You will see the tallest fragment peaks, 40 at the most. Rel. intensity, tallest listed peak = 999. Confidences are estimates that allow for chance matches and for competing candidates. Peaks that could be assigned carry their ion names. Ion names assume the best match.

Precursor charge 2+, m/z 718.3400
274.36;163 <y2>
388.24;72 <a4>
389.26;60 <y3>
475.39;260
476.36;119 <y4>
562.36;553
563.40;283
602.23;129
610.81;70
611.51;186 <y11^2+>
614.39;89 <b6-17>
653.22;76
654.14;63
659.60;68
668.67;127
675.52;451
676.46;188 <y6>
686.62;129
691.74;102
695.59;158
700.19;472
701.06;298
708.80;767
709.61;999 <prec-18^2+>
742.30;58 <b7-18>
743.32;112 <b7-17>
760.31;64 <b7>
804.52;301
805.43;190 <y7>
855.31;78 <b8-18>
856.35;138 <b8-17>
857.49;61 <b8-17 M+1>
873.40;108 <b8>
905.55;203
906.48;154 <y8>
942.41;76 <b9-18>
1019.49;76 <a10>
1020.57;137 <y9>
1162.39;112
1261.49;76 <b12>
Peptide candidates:
1. VDSNNTELSSN[+0.9840]VR (confident, 98%)
Elemental formula: C56H94N18O26; Cleavages seen: 10 of 12; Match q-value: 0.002; Neutral mass: 1434.665 Da

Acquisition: The study's record names Bathymodiolus thermophilus and Bathymodiolus azoricus. The proteins underwent trypsin digestion. MS2 resolution: low (0.5 m/z tolerance).